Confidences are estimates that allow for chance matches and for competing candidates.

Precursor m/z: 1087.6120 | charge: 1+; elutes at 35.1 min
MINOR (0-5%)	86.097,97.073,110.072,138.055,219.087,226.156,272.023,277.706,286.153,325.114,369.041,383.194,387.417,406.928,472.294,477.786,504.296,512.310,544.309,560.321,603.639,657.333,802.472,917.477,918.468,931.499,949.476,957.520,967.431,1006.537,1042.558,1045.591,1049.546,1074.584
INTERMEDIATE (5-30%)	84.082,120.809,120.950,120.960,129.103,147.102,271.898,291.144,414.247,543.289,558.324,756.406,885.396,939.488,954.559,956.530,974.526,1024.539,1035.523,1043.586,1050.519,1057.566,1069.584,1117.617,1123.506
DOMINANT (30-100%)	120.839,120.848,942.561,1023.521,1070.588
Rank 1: REKENVTVL (firm)
Elemental formula: C46H82N14O16
Calculated monoisotopic mass: 1086.6033 Da
Precursor error: +1.3 ppm
Share of listed intensity explained: 23%
Protein: Condensin-2 complex subunit G2 (NCAPG2, Q86XI2)
Residues: 599-607
Taxon: Homo sapiens
Observed mass: 1086.605 Da
Order not fixed by the main ion series: T7-V8
Fragment matches:
K-NH3 immonium 84.08
L/I immonium 86.10
b2 286.15
b3 414.25
b4 543.29
b5 657.33
b6 756.41
y7 802.47
y8 931.50
b8-NH3 939.49
b8 956.53
parent-NH3 1070.59

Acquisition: Taxonomy: Homo sapiens. The sample: strain: HMy2.C1R transfected with HLA-B*40:02; material: B lymphoblastoid cells; extract: HLA class I-bound peptides (W6/32 immunoaffinity, acid elution). Protease treatment was omitted before the peptides were measured. Recorded with HCD fragmentation (instrument: Q Exactive).